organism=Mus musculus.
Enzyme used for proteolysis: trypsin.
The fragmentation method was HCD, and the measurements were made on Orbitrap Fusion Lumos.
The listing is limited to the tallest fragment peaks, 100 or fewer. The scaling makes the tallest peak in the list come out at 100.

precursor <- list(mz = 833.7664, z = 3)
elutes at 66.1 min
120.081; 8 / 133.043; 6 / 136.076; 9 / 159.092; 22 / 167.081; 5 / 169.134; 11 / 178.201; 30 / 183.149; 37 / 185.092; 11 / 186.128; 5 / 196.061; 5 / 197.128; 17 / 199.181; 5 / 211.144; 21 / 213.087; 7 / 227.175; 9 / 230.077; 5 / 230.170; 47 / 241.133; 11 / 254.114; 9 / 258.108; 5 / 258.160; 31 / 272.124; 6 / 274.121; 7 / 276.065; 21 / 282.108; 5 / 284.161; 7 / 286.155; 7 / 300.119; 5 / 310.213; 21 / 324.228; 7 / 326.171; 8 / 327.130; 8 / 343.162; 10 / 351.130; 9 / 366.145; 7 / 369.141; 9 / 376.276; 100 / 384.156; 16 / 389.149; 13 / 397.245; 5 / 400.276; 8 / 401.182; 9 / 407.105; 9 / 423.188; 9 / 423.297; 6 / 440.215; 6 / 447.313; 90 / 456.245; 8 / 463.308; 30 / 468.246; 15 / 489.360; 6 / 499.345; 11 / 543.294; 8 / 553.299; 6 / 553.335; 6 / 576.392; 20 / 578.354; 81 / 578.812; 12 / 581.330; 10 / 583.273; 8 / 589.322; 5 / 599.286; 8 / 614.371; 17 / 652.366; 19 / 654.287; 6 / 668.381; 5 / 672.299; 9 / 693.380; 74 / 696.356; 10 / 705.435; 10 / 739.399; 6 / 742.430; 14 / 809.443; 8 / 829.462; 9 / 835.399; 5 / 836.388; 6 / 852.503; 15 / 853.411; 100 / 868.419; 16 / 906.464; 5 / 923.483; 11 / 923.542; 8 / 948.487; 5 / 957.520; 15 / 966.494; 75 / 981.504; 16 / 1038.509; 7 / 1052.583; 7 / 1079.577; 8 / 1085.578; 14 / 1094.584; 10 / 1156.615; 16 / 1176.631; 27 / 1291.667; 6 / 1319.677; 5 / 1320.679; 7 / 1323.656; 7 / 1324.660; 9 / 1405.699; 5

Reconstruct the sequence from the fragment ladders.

Precursor: m/z 833.7664; charge: 3+; neutral mass: 2498.277 Da.

The y ions, taken from the C-terminus, build up from water plus a proton (19.018):
y1 376.276: +357.258 = K(+229.16)
y2 447.313: +71.037 = A
y3 578.354: +131.041 = M
y4 693.380: +115.026 = D
y5 853.411: +160.031 = C(+57.02)
y6 966.494: +113.083 = L/I
y7 1079.577: +113.083 = L/I
y8 1176.631: +97.054 = P
y9 1291.667: +115.036 = D
y10 1405.699: +114.032 = N
Remaining mass between the last y ion and MH+: 1093.59 = a gap, not read here

For the b series, read from the N-terminus and start from a proton (1.007):
b2 286.155: +285.148 = a gap that could be E + R, or V + W
b3 401.182: +115.027 = D
b 672.299: +271.117 = a gap that could be D + R
b 868.419: +196.120 = a gap that could be P + V
b 981.504: +113.085 = L/I
b 1094.584: +113.080 = L/I
b 1323.656: +229.072 = a gap that could be D + N

That gives [285.148]D[271.117][196.120]LLNDPLLC[+57.0215]DMAK[+229.1629]; these steps do not settle the rest. Leu and Ile weigh the same, so both are written L.

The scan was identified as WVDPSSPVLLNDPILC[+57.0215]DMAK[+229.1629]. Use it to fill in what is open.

WV weighs 285.148, for the gap of 285.148.
PSS weighs 271.117, for the gap of 271.117.
PV weighs 196.121, for the gap of 196.120.
Total: 2498.275 Da calculated, 2498.277 Da from the precursor.

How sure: confident
Explained peaks:
C(cam) immonium 133.043
W immonium 159.092
int PS-18 167.081
int PV-28 169.134
int PI-28 183.149
int PS 185.092
int PV 197.128
int LL-28 199.181
int PI 211.144
int DP 213.087
int LL 227.175
int ND 230.077
cleaved tag 230.170
int PSS-18 254.114
a2 258.160
int PSS 272.124
int LC[+57.0215] 274.121
int C[+57.0215]D 276.065
int DPS-18 282.108
int SPV 284.161
b2 286.155
int DPS 300.119
int PVL 310.213
int PIL 324.228
int DPI 326.171
int NDP 327.130
int LND 343.162
y1 376.276
int LC[+57.0215]D 389.149
int SPVL 397.245
b3 401.182
int C[+57.0215]DM 407.105
int PVLL 423.297
int LNDP 440.215
y2 447.313
int LLND 456.245
int PSSPV 468.246
y3 578.354
int PSSPVL 581.330
int PILC[+57.0215]D 599.286
int PVLLND 652.366
b6-18 654.287
b6 672.299
y4 693.380
y5-18 835.399
y5-17 836.388
y5 853.411
b8 868.419
y6-18 948.487
y6 966.494
b9 981.504
y7 1079.577
b10 1094.584
y8 1176.631
y9 1291.667
b12 1323.656
b12+i 1324.660
y10 1405.699